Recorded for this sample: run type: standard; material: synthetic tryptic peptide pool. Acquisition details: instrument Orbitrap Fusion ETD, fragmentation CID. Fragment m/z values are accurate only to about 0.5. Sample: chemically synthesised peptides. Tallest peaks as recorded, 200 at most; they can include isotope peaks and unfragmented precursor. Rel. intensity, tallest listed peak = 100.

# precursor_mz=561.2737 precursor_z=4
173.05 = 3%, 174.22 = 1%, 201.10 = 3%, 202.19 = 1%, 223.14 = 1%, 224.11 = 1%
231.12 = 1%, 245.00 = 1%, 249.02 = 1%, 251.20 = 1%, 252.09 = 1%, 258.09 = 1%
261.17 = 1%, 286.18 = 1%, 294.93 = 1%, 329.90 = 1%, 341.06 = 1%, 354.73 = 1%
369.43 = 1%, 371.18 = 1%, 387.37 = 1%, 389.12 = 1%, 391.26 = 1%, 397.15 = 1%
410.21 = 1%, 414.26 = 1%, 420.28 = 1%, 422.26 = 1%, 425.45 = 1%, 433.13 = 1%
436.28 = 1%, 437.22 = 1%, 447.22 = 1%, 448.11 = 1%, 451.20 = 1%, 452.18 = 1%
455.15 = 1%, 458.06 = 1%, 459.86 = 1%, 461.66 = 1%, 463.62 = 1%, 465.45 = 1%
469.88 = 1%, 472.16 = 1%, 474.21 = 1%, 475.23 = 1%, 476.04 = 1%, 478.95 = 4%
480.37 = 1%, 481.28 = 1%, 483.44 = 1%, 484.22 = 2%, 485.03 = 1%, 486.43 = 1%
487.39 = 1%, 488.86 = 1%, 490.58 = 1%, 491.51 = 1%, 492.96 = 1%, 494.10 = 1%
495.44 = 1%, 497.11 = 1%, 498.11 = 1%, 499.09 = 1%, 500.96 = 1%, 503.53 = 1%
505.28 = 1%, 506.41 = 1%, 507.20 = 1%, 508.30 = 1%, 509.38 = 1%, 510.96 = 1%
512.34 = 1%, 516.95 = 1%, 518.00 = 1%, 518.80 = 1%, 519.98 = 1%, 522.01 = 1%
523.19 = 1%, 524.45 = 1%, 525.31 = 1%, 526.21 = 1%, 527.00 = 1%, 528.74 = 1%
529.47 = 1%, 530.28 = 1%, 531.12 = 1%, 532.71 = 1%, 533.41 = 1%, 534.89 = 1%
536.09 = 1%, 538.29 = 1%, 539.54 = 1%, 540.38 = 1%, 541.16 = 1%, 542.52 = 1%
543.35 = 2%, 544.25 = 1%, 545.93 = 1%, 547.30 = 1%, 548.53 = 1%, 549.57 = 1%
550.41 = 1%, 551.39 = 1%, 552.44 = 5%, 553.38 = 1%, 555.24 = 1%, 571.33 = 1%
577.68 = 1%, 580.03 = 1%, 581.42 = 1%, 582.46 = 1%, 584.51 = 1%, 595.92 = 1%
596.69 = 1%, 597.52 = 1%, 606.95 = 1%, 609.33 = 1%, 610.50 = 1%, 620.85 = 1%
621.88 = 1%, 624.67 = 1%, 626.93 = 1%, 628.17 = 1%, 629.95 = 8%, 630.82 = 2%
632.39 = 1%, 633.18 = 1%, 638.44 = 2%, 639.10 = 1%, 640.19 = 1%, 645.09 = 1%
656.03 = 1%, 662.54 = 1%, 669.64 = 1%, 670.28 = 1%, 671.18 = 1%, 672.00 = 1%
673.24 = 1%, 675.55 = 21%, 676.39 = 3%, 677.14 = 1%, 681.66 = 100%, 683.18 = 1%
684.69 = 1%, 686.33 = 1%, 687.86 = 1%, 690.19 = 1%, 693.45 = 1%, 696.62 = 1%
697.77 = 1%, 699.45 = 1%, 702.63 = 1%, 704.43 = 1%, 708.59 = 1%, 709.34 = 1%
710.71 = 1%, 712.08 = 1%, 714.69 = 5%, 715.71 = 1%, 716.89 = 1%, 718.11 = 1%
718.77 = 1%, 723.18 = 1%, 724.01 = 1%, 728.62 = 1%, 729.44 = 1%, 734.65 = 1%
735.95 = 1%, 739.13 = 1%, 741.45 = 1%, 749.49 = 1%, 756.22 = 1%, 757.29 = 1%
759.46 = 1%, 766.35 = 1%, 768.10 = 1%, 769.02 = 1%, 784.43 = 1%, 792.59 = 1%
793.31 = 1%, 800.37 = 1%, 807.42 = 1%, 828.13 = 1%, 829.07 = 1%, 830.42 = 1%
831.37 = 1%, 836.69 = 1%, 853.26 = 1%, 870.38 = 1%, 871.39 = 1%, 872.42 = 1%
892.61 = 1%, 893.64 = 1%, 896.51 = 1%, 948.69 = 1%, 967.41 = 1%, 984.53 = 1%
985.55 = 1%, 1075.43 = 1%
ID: TVEQLHYIPGHHTC(+57.02)YTASK
Chance of being right: 90%
Alternatives: none found
Precursor error: +0.9 ppm
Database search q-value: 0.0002
Specificity: one end was not made by the enzyme
Order not shown by the fragments: E3-I8, P9-K19
Peaks accounted for: 173.05 is a2 | 201.10 is b2 | 629.95 is y11++ | 675.55 is y17-H2O+++ | 681.66 is y17+++ | 714.69 is y18+++